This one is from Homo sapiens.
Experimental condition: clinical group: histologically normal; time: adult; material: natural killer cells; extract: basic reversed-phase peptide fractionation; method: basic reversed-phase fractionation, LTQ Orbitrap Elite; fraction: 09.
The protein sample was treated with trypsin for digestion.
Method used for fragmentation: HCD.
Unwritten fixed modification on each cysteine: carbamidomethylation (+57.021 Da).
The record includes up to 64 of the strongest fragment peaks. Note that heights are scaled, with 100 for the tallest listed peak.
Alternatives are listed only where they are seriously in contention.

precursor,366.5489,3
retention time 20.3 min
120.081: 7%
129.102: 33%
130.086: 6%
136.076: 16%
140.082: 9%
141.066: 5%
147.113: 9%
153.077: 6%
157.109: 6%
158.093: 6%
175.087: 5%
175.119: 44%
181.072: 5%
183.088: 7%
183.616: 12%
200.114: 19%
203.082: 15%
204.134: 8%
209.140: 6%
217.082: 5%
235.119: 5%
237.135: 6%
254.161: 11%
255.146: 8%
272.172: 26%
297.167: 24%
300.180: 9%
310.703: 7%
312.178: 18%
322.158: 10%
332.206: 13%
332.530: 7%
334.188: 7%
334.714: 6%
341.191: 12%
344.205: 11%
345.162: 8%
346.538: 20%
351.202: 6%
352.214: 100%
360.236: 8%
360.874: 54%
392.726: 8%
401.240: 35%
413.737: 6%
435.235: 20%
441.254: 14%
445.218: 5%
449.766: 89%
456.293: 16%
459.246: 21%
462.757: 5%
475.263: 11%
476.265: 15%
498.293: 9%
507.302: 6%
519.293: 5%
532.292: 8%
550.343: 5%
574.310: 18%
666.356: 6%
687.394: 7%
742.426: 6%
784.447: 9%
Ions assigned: 175.119 [y1 +R], 272.172 [y2 +P], 435.235 [y3 +Y], 401.240 [y6++ +PLR], 449.766 [y7++ +P], 300.180 [y7+++], 200.114 [b1 +(carb)-R], 297.167 [b2 +P], 507.302 [b4 +PL], 332.206 [b5++ +R], 413.737 [b6++ +Y], 157.109 [y1-H2O], 158.093 [y1-NH3], 254.161 [y2-H2O], 255.146 [y2-NH3], 574.310 [y4-NH3], 687.394 [y5-NH3], 344.205 [y5-NH3++], 784.447 [y6-NH3], 392.726 [y6-NH3++], 441.254 [y7-NH3++], 140.082 [b2-H2O++], 360.874 [p-NH3+++], 136.076 [imm Y]
Sequence: (carb)-RPPLRYPR
Probability correct: 0.99
Modifications: carbamylation on the N-terminus
Chemical formula: C49H80N18O11
Bonds covered: 6 of 7
Protein match: Torsin-1A-interacting protein 1 (TOR1AIP1, Q5JTV8)
Species: Homo sapiens
Precursor neutral mass: 1096.625 Da
Order not fixed by the main ion series: P3-L4